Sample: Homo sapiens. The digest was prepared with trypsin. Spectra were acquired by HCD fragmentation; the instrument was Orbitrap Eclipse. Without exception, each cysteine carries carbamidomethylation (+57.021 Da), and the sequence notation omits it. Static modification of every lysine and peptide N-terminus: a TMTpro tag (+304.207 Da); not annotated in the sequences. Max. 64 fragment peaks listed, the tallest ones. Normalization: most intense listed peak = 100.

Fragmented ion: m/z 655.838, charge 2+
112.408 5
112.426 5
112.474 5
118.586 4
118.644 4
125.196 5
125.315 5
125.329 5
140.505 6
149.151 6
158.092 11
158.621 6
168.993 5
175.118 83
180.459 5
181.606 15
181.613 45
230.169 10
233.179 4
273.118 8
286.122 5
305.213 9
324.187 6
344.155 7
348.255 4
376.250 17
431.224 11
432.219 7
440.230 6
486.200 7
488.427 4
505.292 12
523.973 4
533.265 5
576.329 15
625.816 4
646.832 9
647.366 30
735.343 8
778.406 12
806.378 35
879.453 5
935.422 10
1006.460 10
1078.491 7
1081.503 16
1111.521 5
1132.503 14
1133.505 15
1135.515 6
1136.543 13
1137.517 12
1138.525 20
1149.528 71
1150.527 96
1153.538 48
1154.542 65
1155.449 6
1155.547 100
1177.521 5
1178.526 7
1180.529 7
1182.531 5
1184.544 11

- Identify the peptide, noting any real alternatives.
  * AEAAMTAADR, 99%

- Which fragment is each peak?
  158.092 -> y1-NH3; 175.118 -> y1; 273.118 -> y2-NH3; 305.213 -> tag ion; 344.155 -> y3-NH3; 348.255 -> a1; 376.250 -> b1; 432.219 -> y4; 505.292 -> b2; 533.265 -> y5; 576.329 -> b3; 646.832 -> prec-H2O^2+; 647.366 -> b4; 735.343 -> y7; 778.406 -> b5; 806.378 -> y8; 879.453 -> b6; 935.422 -> y9; 1136.543 -> b9

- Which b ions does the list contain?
  b1, b2, b3, b4, b5, b6 and b9.